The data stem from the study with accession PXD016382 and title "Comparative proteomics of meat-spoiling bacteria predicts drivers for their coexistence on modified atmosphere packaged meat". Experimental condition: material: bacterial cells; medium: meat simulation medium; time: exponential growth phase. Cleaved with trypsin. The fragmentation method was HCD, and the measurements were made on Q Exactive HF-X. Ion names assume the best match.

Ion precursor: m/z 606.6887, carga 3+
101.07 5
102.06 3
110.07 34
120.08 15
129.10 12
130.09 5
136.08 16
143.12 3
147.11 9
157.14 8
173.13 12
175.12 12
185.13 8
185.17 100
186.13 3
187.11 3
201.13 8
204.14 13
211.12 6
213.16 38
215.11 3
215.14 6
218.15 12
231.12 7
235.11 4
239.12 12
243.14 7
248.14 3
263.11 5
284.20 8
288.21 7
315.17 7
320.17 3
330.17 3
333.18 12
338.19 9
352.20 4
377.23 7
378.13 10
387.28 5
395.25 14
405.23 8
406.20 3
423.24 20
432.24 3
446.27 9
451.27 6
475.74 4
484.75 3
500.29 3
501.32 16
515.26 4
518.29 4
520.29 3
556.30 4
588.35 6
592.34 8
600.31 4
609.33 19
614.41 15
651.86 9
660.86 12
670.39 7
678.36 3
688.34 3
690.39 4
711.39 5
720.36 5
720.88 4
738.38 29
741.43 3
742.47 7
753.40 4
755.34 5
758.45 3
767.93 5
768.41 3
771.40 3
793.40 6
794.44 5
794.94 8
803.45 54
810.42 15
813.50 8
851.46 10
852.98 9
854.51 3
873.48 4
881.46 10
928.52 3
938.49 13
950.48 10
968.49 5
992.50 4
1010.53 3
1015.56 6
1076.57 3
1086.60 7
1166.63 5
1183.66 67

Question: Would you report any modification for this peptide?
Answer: Nope.

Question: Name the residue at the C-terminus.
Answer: Arginine, R.

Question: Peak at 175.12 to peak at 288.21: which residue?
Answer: Observed difference: 113.09. Matching residue: leucine or isoleucine (L/I). Residue mass: 113.08.

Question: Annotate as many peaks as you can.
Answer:
- 175.12: y1
- 288.21: y2
- 387.28: y3
- 501.32: y4
- 614.41: y5
- 742.47: y6
- 813.50: y7
- 928.52: y8
- 1015.56: y9
- 1086.60: y10
- 1183.66: y11
- 592.34: y11(2+)
- 660.86: y12(2+)
- 711.39: y13(2+)
- 767.93: y14(2+)
- 803.45: y15(2+)
- 852.98: y16(2+)
- 213.16: b2
- 284.20: b3
- 1166.63: y11-17
- 651.86: y12-18(2+)
- 794.44: y15-18(2+)
- 794.94: y15-17(2+)
- 185.17: a2
- 157.14: AL-28 internal
- 185.13: AL internal
- 211.12: TH-28 internal
- 215.14: LT internal
- 239.12: TH internal
- 352.20: LTH internal
- 423.24: ALTH internal
- 101.07: Q immonium
- 110.07: H immonium

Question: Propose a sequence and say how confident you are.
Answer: LVALTHPASDAQLNVIR
Certainty: secure
Probable second peptide in the scan: LSHISTGGGASLEYLEGK (3+), giving y1 147.11, b2 201.13, y2 204.14, y3 333.18, b3 338.19, y4 446.27, b4 451.27, y5 609.33, y6 738.38, b8 753.40, b9 810.42, y7 851.46, b10 881.46, y8 938.49, b11 968.49